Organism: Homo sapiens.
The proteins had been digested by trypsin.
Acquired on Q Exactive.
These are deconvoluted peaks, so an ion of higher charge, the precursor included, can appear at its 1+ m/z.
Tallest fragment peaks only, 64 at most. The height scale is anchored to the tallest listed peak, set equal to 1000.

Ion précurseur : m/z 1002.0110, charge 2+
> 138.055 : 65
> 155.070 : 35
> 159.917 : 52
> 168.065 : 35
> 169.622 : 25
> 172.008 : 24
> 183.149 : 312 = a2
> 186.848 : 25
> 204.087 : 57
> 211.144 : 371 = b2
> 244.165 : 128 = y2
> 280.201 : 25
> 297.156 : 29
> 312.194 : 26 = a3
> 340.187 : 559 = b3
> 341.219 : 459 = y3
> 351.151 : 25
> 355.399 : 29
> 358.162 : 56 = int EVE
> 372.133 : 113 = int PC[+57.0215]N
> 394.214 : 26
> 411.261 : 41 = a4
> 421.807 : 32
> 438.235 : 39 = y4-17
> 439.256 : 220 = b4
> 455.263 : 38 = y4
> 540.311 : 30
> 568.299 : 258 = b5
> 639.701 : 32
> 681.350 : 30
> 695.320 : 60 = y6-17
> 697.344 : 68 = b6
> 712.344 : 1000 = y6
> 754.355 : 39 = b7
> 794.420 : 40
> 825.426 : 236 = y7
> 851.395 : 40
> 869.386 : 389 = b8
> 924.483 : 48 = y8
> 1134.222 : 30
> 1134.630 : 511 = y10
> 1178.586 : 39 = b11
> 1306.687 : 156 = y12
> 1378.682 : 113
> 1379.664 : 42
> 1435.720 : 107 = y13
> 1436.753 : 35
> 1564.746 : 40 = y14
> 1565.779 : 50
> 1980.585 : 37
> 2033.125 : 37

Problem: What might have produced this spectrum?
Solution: PLEVEEGDPIVLPC[+57.0215]NPPK
Posterior probability: 0.99
Next best: none

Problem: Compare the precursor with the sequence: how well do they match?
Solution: theoretical_mz=1002.0113; error=-0.3 ppm.

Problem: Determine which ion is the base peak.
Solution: m/z 712.344, ion y6, the last 6 residues (PCNPPK), charge 1+.

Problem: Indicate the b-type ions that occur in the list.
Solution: b2, b3, b4, b5, b6, b7, b8 and b11.

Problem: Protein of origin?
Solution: Neural cell adhesion molecule L1-like protein (CHL1, O00533), residues 140 to 157.